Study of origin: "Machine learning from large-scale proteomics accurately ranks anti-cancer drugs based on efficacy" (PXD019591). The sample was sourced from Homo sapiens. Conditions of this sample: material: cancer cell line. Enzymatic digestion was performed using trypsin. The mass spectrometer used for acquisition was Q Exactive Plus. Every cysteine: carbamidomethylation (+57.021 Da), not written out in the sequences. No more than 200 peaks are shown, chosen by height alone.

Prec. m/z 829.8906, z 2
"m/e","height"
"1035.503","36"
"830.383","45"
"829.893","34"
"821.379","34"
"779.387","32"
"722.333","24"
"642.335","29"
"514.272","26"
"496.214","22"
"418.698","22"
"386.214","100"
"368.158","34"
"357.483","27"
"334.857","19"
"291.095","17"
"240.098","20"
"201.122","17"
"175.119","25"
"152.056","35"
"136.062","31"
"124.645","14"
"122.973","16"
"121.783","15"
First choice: [Gln->pyro-Glu]-QQQQQQQHQQPNR - high
Mods: cyclisation to pyroglutamate on the N-terminus
Theoretical neutral mass: 1657.7669 Da
Mass error: -0.2 ppm
Matched intensity: 58%
Backbone bonds with an ion: 9 of 12
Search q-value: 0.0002
Protein: GRB10-interacting GYF protein 2 (GIGYF2, Q6Y7W6)
Precursor neutral mass: 1657.767 Da
Stretches of unproven order: Q1-Q2, P11-N12
Ions assigned:
386.214  y_3+
1035.503  y_8+
368.158  b_3+
829.893  parent++
821.379  parent-NH3++
779.387  y_6+
642.335  y_5+
514.272  y_4+
175.119  y_1+
496.214  b_4+
240.098  b_2+